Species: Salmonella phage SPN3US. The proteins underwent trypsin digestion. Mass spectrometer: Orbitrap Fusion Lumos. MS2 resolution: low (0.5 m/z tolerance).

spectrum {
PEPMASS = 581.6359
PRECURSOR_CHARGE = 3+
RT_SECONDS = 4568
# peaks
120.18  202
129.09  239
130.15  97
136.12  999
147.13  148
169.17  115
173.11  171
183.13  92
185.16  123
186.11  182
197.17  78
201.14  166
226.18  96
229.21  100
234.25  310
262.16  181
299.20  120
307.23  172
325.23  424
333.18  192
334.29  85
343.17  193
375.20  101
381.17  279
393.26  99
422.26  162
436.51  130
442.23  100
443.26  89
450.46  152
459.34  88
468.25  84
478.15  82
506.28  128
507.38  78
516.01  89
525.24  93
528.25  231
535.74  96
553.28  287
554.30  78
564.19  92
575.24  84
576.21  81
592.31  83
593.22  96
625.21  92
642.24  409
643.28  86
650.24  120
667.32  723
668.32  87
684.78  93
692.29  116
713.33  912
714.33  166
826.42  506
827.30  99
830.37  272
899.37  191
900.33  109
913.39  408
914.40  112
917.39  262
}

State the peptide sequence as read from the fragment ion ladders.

Precursor at m/z 581.6359 and 3+, hence neutral mass 1741.886 Da.

y series, read from the C-terminus, starting from water plus a proton (19.018):
y1 147.13: +128.11 = K/Q
y2 234.25: +87.12 = S
y3 381.17: +146.92 = F
y4 528.25: +147.08 = F
y5 642.24: +113.99 = N
y6 713.33: +71.09 = A
y7 826.42: +113.09 = L/I
y8 913.39: +86.97 = S
Step from the last y ion to MH+: 829.50 = a gap of unknown composition

Stepping through the b ions from the N-terminus, beginning from a proton (1.007):
b2 226.18: +225.17 = a gap consistent with K/Q + P
b3 325.23: +99.05 = V
b4 422.26: +97.03 = P
b5 553.28: +131.02 = M
b6 667.32: +114.04 = N
b7 830.37: +163.05 = Y
b8 917.39: +87.02 = S

Result: [gap 225.17]VPMNYSLANFFS(K/Q), incomplete where a mass is shown. L is written for L/I.

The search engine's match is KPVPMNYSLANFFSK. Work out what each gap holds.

225.17 = KP (calculated 225.148)
Calculated mass 1741.886 Da; observed 1741.886 Da.

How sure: 99%
Explained peaks: y(1) at 147.13, y(2) at 234.25, y(3) at 381.17, y(4) at 528.25, y(5) at 642.24, y(6) at 713.33, y(7) at 826.42, y(8) at 913.39, b(2) at 226.18, b(3) at 325.23, b(4) at 422.26, b(5) at 553.28, b(6) at 667.32, b(7) at 830.37, b(8) at 917.39, b(8)++ at 459.34, b(9)++ at 516.01, y(1)-H2O at 129.09, b(8)-H2O at 899.37, a(5) at 525.24, imm. F at 120.18, imm. Y at 136.12, b(5) M+1 at 554.30, y(5) M+1 at 643.28, b(6) M+1 at 668.32, y(6) M+1 at 714.33, y(7) M+1 at 827.30, b(8)-H2O M+1 at 900.33, y(8) M+1 at 914.40